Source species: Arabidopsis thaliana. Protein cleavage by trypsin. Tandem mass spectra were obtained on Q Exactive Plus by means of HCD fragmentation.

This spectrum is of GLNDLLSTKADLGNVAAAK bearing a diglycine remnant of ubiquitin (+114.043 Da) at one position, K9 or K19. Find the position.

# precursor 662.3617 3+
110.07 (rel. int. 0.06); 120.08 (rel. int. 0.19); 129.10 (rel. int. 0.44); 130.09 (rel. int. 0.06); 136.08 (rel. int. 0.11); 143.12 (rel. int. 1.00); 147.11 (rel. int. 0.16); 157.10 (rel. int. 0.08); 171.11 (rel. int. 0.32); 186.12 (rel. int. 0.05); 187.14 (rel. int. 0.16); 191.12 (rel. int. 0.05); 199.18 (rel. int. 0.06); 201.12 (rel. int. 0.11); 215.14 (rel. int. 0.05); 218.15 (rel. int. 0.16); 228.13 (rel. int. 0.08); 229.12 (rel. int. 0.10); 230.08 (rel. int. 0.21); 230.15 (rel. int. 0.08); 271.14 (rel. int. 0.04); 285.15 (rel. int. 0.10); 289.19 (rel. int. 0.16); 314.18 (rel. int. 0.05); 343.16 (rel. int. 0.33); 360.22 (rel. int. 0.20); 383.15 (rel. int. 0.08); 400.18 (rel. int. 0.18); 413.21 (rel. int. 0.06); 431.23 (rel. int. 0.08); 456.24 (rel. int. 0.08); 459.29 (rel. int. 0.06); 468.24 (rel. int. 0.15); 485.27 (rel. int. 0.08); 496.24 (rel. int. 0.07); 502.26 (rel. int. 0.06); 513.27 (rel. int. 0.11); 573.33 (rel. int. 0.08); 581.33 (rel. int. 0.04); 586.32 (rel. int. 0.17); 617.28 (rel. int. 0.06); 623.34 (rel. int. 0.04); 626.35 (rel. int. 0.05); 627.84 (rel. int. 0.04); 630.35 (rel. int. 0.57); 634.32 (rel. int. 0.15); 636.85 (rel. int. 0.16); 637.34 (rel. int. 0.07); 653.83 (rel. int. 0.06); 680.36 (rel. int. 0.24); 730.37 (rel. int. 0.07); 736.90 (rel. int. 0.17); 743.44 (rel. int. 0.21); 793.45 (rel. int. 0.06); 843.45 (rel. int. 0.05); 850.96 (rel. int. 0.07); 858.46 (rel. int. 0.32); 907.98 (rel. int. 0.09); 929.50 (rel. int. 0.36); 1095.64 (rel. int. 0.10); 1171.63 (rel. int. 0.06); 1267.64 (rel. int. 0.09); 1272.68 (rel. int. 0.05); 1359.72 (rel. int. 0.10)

K9 bears the modification, and the peptide is GLNDLLSTK[GG]ADLGNVAAAK. Placement on K9 fits y7 at 630.35, y9 at 858.46 and y10 at 929.50; placement on K19 does not.

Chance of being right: 99%
Peaks accounted for: {"y1-H2O": 129.10, "y1-NH3": 130.09, "a2": 143.12, "y1": 147.11, "b2": 171.11, "y2-NH3": 201.12, "y2": 218.15, "int LN": 228.13, "int DL": 229.12, "int ND": 230.08, "y5++": 230.15, "int GNV": 271.14, "b3": 285.15, "y3": 289.19, "int LND": 343.16, "y4": 360.22, "b4-NH3": 383.15, "b4": 400.18, "y10-H2O++": 456.24, "y5": 459.29, "a5": 485.27, "b5-NH3": 496.24, "int STK[GG]A": 502.26, "b5": 513.27, "y6": 573.33, "y11++": 586.32, "b6": 626.35, "y12-H2O++": 627.84, "y7": 630.35, "y12++": 636.85, "y13++": 680.36, "y14++": 736.90, "y8": 743.44, "y15++": 793.45, "y16++": 850.96, "y9": 858.46, "y17++": 907.98, "y10": 929.50, "y11": 1171.63, "y12": 1272.68, "y13": 1359.72}